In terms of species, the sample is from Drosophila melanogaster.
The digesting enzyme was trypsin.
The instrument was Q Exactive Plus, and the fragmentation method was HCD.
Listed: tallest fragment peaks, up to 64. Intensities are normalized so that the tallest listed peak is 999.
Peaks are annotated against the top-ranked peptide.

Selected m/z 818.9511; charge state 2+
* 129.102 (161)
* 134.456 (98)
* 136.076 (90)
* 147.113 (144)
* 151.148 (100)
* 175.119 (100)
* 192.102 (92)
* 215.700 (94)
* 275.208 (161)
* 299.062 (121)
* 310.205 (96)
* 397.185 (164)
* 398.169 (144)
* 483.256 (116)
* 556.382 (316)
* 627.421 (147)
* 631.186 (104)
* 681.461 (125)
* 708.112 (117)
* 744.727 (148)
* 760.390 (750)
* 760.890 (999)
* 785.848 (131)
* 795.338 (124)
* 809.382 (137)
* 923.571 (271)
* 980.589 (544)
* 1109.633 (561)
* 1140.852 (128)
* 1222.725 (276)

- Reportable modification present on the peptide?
  No modifications to list.

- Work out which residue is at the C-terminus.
  K, lysine.

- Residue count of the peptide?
  17 residues.

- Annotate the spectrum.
  y1 at 147.11; y2 at 275.21; y5 at 556.38; y6 at 627.42; y9 at 923.57; y10 at 980.59; y11 at 1109.63; y12 at 1222.73; y1-H2O at 129.10; b5-H2O at 397.19; b5-NH3 at 398.17

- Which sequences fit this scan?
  {"TANGAIEGPQAAPAIKK": "99%"}

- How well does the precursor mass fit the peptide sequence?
  Theoretical m/z = 818.9545, thus error = -4.1 ppm.

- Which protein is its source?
  LP05054p (Dmel\CG3702, Q9VQX6), residues 617 to 633.